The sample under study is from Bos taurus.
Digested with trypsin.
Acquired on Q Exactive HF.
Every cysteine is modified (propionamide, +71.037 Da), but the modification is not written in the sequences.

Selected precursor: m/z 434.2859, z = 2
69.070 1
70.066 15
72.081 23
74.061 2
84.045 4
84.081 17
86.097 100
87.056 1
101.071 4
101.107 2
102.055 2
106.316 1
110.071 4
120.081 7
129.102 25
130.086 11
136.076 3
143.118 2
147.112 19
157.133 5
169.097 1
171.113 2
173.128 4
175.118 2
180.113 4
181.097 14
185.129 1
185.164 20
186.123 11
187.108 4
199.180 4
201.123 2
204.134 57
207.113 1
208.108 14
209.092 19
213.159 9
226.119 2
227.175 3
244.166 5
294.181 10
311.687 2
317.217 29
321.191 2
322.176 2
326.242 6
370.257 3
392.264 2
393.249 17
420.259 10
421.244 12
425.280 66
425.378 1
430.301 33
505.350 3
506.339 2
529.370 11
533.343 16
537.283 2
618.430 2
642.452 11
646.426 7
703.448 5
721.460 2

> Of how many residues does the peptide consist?
The peptide has 8 residues.

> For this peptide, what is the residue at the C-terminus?
Lysine (K)

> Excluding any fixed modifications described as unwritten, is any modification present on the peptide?
No.

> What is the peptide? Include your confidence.
QPLVIIGK [almost certain]

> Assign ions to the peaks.
147.11	y1
204.13	y2
317.22	y3
430.30	y4
529.37	y5
642.45	y6
370.26	y7++
226.12	b2
721.46	b7
129.10	y1-H2O
130.09	y1-NH3
186.12	y2-H2O
187.11	y2-NH3
208.11	b2-H2O
209.09	b2-NH3
321.19	b3-H2O
322.18	b3-NH3
420.26	b4-H2O
421.24	b4-NH3
533.34	b5-H2O
646.43	b6-H2O
703.45	b7-H2O
101.07	a1
425.28	prec-H2O++
143.12	internal-IG-CO
171.11	internal-IG
185.16	internal-LV-CO
199.18	internal-II-CO
213.16	internal-LV
227.18	internal-II
326.24	internal-LVI
70.07	imm(P)
72.08	imm(V)
84.05	imm(Q-NH3)
84.08	imm(K-NH3)
86.10	imm(L/I)
101.11	imm(K)

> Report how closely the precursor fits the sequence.
m/z (calc) = 434.2867; error = -1.9 ppm.

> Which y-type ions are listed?
y1, y2, y3, y4, y5, y6 and y7.

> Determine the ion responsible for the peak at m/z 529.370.
The ion observed at m/z 529.370 is y5. It represents the last 5 residues (VIIGK), charge 1+.

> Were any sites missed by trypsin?
None present.